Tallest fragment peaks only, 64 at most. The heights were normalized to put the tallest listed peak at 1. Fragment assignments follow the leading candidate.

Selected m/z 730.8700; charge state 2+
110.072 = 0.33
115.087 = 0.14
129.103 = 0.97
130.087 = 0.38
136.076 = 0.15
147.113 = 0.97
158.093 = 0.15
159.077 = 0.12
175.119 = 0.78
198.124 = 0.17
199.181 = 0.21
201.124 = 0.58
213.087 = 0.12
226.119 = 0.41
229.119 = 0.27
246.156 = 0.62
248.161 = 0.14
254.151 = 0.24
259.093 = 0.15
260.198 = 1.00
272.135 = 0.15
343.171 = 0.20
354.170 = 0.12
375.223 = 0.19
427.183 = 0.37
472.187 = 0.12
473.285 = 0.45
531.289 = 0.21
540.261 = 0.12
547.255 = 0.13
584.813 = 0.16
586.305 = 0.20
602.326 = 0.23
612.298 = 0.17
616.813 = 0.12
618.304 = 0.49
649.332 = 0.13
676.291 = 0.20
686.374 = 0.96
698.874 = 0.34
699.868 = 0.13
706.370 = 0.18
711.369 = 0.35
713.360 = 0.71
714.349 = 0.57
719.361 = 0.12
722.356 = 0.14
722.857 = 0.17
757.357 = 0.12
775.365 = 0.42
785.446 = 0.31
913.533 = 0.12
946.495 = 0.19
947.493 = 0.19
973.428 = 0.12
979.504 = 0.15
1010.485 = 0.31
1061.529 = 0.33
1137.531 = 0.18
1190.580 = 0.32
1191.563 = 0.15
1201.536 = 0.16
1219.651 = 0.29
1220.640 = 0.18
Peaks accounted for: 147.11: y1 | 260.20: y2 | 375.22: y3 | 686.37: y6 | 785.45: y7 | 913.53: y8 | 616.81: y11(2+) | 229.12: b2 | 676.29: b6 | 775.37: b7 | 1201.54: b11 | 129.10: y1-18 | 130.09: y1-17 | 584.81: y11-64(2+) | 612.30: b6-64 | 711.37: b7-64 | 757.36: b7-18 | 201.12: a2 | 698.87: precursor-64(2+) | 722.36: precursor-17(2+) | 427.18: internal PDVD | 722.86: precursor-17(2+) isotope
Putative peptide: VEGDM(ox)KVPDVDIK, probability 0.99
Modified residues: oxidation on M5
Molecular formula: C62H105N15O23S
Error: +1.8 ppm
Share of listed intensity explained: 45%
Backbone bonds with an ion: 7 of 12
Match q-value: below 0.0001
Protein: Neuroblast differentiation-associated protein AHNAK (AHNAK, Q09666)
Order not shown by the fragments: V1-E2, G3-M5, P8-V10

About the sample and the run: The sample comes from Homo sapiens. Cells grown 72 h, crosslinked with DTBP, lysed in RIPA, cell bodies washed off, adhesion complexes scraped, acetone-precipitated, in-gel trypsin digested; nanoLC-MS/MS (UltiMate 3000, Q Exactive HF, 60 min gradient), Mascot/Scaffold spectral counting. Experimental condition: material: integrin adhesion complexes from keratinocytes; time: 72 h culture; extract: DTBP-crosslinked integrin adhesion complex isolation, in-gel trypsin digestion. Proteins were proteolysed with trypsin. MS/MS acquired on Q Exactive HF.